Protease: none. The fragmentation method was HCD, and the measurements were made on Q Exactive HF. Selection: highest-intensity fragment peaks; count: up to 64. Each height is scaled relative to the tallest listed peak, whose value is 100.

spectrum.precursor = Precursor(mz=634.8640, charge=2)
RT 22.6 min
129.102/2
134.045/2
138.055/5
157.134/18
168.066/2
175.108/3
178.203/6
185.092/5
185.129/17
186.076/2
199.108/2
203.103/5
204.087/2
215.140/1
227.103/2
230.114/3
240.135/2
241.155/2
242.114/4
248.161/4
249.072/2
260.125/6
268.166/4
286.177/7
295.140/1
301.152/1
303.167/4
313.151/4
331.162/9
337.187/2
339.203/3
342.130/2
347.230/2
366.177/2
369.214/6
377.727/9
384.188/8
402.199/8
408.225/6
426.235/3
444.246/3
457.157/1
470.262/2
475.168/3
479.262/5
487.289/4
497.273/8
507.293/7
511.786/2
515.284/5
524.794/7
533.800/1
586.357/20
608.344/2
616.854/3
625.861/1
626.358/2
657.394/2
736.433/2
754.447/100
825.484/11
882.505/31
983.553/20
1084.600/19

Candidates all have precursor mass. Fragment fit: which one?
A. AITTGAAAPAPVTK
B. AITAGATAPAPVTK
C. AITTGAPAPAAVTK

C. Looking at matched b and y ions, we get 12 for A, 6 for B and 14 for C.

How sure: 99%
Fragment matches:
129.102,y1-H2O+
157.134,a2+
175.108,internal-TT-CO
185.092,internal-TT-H2O
185.129,b2+
203.103,internal-TT
215.140,internal-IT
230.114,internal-TGA
240.135,internal-APA
242.114,internal-TTG-H2O
248.161,y2+
260.125,internal-TTG
268.166,b3-H2O+
286.177,b3+
331.162,internal-TTGA
337.187,internal-APAP
339.203,internal-PAAV
347.230,y3+
369.214,b4-H2O+
377.727,y8++
408.225,internal-PAPAA
426.235,b5-H2O+
444.246,b5+
487.289,a6+
497.273,b6-H2O+
507.293,internal-PAPAAV
515.284,b6+
533.800,y12-H2O++
586.357,y6+
625.861,precursor-H2O++
626.358,precursor-NH3++
657.394,y7+
736.433,y8-H2O+
754.447,y8+
825.484,y9+
882.505,y10+
983.553,y11+
1084.600,y12+